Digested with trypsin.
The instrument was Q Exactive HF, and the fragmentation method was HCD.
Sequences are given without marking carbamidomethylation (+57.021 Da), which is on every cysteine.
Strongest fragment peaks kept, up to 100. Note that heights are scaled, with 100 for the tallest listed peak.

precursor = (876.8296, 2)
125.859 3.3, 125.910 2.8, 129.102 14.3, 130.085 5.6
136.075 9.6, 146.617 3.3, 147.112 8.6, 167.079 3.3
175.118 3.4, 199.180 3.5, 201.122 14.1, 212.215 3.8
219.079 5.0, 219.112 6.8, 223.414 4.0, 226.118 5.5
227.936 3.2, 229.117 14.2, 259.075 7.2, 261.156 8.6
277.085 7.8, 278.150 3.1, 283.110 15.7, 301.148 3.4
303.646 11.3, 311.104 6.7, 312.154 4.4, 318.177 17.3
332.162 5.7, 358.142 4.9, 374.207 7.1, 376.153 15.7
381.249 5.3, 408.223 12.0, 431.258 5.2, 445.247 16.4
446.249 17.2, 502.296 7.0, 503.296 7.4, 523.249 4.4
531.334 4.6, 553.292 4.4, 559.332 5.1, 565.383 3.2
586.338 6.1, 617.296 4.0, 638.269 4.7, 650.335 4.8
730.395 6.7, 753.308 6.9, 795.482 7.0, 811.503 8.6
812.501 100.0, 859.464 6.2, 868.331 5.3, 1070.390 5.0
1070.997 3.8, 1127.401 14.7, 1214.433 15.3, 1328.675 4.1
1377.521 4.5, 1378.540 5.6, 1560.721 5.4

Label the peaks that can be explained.
b_3 376.153
y_11 1214.433
y_10 1127.401
y_1-H2O 129.102
b_2 229.117
a_2 201.122
y_3 408.223
immonium Y 136.075
y_1 147.112
y_2 261.156
y_6 753.308
y_1-NH3 130.085
y_7 868.331
y_9 1070.390
b_3-H2O 358.142
y_5 638.269
y_12 1377.521
b_3-CH4SO 312.154
y_4 523.249

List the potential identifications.
- VEM[Oxidation]YSGSDDDDDFNK (confidence 0.99)

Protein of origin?
Eukaryotic translation initiation factor 5B (EIF5B, O60841, Homo sapiens), residues 131 to 145.

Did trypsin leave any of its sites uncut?
Missed sites: 0.

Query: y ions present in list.
y1, y2, y3, y4, y5, y6, y7, y9, y10, y11 and y12.

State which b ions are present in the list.
b2 and b3.